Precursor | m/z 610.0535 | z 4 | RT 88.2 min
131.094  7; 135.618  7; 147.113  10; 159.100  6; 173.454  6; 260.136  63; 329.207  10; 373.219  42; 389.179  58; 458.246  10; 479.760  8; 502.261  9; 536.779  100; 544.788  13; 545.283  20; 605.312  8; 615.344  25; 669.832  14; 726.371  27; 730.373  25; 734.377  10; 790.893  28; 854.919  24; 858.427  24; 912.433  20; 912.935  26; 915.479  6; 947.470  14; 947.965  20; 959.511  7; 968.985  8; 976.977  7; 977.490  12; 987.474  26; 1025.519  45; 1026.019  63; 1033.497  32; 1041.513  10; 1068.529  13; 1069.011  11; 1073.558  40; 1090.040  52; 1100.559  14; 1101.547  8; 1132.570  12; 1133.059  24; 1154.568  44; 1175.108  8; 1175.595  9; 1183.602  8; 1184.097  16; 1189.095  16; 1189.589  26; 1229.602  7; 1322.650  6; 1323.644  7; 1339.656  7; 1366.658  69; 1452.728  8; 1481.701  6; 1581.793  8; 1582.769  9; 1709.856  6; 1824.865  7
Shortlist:
- LQNEIDQELEHNNSLVREEK (99%)
Modified residues: none
Chemical formula: C101H165N31O39
Precursor error: -1.3 ppm
Bond coverage: 14 of 19
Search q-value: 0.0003
Protein: PDZ domain-containing protein 8 (Pdzd8, B9EJ80)
Residues: 1036-1055
Protein's organism: Mus musculus
Order taken from the database: L1-N3, N13-V16
Fragment assignments: 147.113 y1, 131.094 z1, 260.136 z2, 389.179 z3, 545.283 z4, 479.760 z8++, 536.779 z9++, 605.312 z10++, 669.832 z11++, 726.371 z12++, 790.893 z13++, 854.919 z14++, 912.433 z15++, 968.985 z16++, 1033.497 z17++, 373.219 c3, 502.261 c4, 615.344 c5, 730.373 c6, 858.427 c7, 987.474 c8, 1100.559 c9, 1229.602 c10, 1366.658 c11, 947.470 c16++, 1025.519 c17++, 1090.040 c18++, 1154.568 c19++, 959.511 z8+H, 1073.558 z9+H, 1339.656 z11+H, 1581.793 z13+H, 1824.865 z15+H, 912.935 z15++ isotope, 947.965 c16++ isotope, 1026.019 c17++ isotope

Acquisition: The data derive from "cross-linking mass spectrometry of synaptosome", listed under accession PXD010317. Species: Mus musculus. Cross-linking mass spectrometry with the MS-cleavable cross-linker DSSO was used to map protein-protein interactions and complex architecture in synaptosome and microsome fractions from mouse hippocampus and cerebellum. Each preparation was fractionated by strong cation exchange and the later, higher-charged fractions were analysed by LC-MS. Experimental condition: run type: fraction series; strain: C57BL/6; material: hippocampus; extract: synaptosome fraction; treatment: DSSO cross-linking; fraction: SCX fraction 17. Protein cleavage by trypsin. Instrument: LTQ Orbitrap Elite; fragmentation: ETD.